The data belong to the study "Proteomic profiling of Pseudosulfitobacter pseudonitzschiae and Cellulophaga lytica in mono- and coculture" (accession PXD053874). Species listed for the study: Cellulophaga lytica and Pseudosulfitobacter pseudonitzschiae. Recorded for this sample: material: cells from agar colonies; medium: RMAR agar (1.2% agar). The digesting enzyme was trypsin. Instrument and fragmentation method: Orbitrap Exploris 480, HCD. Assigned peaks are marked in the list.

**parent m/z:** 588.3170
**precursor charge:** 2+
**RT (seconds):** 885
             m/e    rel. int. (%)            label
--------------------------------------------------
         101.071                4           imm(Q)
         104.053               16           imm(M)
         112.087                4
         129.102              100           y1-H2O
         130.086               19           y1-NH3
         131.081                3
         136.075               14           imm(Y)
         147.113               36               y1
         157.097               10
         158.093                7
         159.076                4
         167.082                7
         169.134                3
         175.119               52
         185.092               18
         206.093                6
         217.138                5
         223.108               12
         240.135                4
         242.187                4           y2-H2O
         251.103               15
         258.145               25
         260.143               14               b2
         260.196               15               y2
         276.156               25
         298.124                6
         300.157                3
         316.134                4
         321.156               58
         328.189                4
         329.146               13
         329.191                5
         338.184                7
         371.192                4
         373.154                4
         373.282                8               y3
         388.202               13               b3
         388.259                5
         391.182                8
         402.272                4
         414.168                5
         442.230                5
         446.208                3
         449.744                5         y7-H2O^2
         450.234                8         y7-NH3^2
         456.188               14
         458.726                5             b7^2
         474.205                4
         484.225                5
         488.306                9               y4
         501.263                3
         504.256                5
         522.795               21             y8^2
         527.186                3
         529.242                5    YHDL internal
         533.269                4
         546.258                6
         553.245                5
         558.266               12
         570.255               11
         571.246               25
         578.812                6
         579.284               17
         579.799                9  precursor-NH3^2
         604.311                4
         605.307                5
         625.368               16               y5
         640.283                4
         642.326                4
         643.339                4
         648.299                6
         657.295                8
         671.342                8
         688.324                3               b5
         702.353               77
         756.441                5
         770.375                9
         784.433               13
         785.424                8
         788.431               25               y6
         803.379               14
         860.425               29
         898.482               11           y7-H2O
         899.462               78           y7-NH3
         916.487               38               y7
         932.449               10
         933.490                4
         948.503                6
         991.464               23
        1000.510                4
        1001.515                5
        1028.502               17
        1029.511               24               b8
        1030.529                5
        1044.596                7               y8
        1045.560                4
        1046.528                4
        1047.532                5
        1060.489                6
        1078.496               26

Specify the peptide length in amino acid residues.
It contains 9 residues.

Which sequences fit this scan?
MKQYHDLLK (99%)
Likely co-fragmented peptide: SAERNLLDEK (2+, m/z 587.81): b2 159.076, y2 276.156, y3 391.182, b5 558.266, b7 784.433, b9 1028.502